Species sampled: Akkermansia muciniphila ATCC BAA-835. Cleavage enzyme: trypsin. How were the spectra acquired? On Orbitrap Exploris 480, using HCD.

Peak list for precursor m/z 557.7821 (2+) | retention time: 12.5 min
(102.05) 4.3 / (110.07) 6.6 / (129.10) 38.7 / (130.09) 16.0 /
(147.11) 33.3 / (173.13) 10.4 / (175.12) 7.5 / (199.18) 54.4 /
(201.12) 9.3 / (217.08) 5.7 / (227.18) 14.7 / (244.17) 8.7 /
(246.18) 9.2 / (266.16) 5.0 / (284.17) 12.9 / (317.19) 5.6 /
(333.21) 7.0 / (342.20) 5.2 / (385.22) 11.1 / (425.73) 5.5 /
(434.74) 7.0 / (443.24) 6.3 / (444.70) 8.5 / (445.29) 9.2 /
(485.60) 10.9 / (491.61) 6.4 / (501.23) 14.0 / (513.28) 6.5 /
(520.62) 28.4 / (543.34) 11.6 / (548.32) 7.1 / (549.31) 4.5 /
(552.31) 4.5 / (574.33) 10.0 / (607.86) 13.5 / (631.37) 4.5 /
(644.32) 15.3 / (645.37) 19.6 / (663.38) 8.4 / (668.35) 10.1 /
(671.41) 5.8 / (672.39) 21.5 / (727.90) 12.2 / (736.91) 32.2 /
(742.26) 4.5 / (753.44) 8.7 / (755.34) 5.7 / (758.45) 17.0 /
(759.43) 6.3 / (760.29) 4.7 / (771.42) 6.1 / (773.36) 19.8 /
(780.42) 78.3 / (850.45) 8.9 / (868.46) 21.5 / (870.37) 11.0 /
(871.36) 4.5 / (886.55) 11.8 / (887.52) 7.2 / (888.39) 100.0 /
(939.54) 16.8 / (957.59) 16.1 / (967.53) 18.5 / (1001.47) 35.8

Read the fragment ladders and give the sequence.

Precursor record: m/z 557.7821 | charge 2+ | neutral mass 1113.550 Da.

Series: y; read from: C-terminus; start: water plus a proton (19.018):
y1 147.11: +128.09 = K
y2 284.17: +137.06 = H
y3 385.22: +101.05 = T
y4 513.28: +128.06 = Q
y5 644.32: +131.04 = M
y6 773.36: +129.04 = E
y7 888.39: +115.03 = D
y8 1001.47: +113.08 = L/I
End of the y ladder to MH+: 113.09 = L/I

From the N-terminus, the b series, with one proton (1.007) as its origin:
b2 227.18: +226.17 = a mass that would fit L/I + L/I
b3 342.20: +115.02 = D

Peptide: ILDEMQTHK | calculated mass: 1113.549 Da. Caveat: nothing in these steps tells L from I.

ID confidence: almost certain
Peaks accounted for:
immonium E 102.05
immonium H 110.07
y1-18 129.10
y1-17 130.09
y1 147.11
a2 199.18
b2 227.18
y2-18 266.16
y2 284.17
b3 342.20
y3 385.22
y7^2+ 444.70
y4 513.28
y5 644.32
y6-18 755.34
y6 773.36
y7-18 870.37
y7-17 871.36
y7 888.39
y8 1001.47